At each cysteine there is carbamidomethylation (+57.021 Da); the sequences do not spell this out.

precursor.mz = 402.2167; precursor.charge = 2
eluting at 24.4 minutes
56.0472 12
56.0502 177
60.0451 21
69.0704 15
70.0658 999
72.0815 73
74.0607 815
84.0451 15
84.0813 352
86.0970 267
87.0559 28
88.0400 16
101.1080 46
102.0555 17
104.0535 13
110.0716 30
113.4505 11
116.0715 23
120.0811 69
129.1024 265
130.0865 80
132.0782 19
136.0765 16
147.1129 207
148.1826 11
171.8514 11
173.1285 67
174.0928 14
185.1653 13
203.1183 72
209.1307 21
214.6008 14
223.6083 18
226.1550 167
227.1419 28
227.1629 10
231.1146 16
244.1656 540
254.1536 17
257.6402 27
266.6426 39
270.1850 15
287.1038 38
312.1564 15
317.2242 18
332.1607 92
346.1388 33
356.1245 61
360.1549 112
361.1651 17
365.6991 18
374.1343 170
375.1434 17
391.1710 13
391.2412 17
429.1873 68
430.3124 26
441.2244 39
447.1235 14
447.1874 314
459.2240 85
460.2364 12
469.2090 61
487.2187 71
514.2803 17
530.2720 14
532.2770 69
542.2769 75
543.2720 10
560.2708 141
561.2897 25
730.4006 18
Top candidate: STNGSLPK
Estimated confidence: weak
Not ruled out: n/a
Fragment assignments:
| m/z | ion |
|---|---|
| 147.1129 | y1 |
| 244.1656 | y2 |
| 360.1549 | b4 |
| 447.1874 | b5 |
| 560.2708 | b6 |
| 129.1024 | y1-18 |
| 130.0865 | y1-17 |
| 226.1550 | y2-18 |
| 227.1419 | y2-17 |
| 60.0451 | a1 |
| 332.1607 | a4 |
| 532.2770 | a6 |
| 70.0658 | Imm-P |
| 74.0607 | Imm-T |
| 84.0813 | Imm-K-17 |
| 86.0970 | Imm-L/I |
| 87.0559 | Imm-N |
| 101.1080 | Imm-K |

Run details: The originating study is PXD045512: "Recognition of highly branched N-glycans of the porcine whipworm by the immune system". Material from Trichuris suis was analysed. Digestion enzyme: trypsin. Mass spectrometer used: Q Exactive.